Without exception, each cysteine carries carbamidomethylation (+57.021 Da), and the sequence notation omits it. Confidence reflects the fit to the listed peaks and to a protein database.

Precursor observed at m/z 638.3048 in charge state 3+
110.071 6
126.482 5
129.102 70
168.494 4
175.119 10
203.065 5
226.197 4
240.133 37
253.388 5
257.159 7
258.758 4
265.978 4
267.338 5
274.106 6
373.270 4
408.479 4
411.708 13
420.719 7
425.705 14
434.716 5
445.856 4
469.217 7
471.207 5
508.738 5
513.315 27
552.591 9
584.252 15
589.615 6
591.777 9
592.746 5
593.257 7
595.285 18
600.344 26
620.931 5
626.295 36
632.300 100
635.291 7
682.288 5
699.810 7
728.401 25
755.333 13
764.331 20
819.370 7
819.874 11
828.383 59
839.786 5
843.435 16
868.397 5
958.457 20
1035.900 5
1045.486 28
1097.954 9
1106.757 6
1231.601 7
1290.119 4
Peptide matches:
1. EKKEESHSN(+0.98)DQSPQIR (99%)
Elemental formula: C77H125N25O32
Monoisotopic mass: 1911.8922 Da
Species: Homo sapiens
Precursor neutral mass: 1911.893 Da
Residues whose order the peaks leave open: P13-I15
Interpreted peaks:
110.071 Imm-H
175.119 y1
203.065 internal-SN(+0.98)
240.133 b2-H2O
257.159 y4++
425.705 b7-H2O++
434.716 b7++
469.217 b8-H2O++
513.315 y4
552.591 y14+++
584.252 b10-H2O++
591.777 y10++
593.257 b10++
595.285 y15+++
600.344 y5
626.295 y11-H2O++
632.300 precursor-H2O+++
635.291 y11++
699.810 y12++
728.401 y6
755.333 y13-H2O++
764.331 y13++
819.370 y14-H2O++
819.874 y14-NH3++
828.383 y14++
843.435 y7
958.457 y8
1045.486 y9

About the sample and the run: The sample comes from Homo sapiens. The digesting enzyme was trypsin. The fragmentation method was HCD.